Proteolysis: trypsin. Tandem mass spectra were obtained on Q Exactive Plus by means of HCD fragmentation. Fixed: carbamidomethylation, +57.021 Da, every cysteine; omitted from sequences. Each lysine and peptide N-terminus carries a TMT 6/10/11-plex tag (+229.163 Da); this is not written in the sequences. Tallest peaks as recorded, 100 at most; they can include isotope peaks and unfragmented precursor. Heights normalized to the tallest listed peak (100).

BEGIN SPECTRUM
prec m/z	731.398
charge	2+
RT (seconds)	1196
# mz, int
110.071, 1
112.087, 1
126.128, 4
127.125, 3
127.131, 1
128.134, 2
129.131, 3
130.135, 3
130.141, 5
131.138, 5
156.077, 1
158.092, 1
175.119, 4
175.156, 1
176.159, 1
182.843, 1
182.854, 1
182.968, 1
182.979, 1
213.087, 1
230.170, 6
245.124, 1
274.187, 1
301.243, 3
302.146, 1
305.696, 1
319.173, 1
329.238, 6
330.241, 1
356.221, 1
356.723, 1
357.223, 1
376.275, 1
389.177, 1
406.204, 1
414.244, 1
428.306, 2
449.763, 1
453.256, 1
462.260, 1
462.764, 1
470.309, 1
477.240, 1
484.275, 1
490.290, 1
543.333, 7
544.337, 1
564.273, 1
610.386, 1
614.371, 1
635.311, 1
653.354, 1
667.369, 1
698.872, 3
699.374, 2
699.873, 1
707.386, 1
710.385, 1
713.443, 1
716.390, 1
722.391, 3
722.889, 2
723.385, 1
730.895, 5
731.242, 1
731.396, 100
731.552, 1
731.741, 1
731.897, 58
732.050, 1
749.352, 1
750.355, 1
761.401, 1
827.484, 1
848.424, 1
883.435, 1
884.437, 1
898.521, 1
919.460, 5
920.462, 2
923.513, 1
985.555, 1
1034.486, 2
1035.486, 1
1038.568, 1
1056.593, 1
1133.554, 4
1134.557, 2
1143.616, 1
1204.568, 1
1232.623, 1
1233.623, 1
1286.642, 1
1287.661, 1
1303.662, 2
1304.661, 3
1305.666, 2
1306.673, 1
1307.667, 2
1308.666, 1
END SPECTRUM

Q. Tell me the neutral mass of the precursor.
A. (m/z − 1.00728) × 2 = 1460.781 Da.

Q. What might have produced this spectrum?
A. VVDAVNASASGSR - 0.99

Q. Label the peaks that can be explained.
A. 112.087 R-NH3 immonium; 126.128 tag reporter; 127.125 tag reporter; 127.131 tag reporter; 128.134 tag reporter; 129.131 tag reporter; 130.135 tag reporter; 130.141 tag reporter; 131.138 tag reporter; 158.092 y1-NH3; 175.119 y1; 230.170 intact tag; 245.124 y2-NH3; 301.243 a1; 302.146 y3-NH3; 319.173 y3; 329.238 b1; 330.241 b1 isotope; 389.177 y4-NH3; 406.204 y4; 428.306 b2; 477.240 y5; 543.333 b3; 544.337 b3 isotope; 564.273 y6; 614.371 b4; 635.311 y7; 713.443 b5; 722.391 p-H2O 2+; 722.889 p-H2O 2+ isotope; 723.385 p-H2O 2+ 2nd isotope; 731.396 p 2+; 731.897 p 2+ isotope; 749.352 y8; 750.355 y8 isotope; 827.484 b6; 848.424 y9; 898.521 b7; 919.460 y10; 920.462 y10 isotope; 985.555 b8; 1034.486 y11; 1035.486 y11 isotope; 1038.568 b9-H2O; 1056.593 b9; 1133.554 y12; 1134.557 y12 isotope; 1143.616 b10; 1287.661 b12

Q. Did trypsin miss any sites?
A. None present.

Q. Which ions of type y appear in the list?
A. y1, y3, y4, y5, y6, y7, y8, y9, y10, y11 and y12.

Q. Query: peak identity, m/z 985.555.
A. mz=985.555; ion=b8; description=the first 8 residues (VVDAVNAS), charge 1+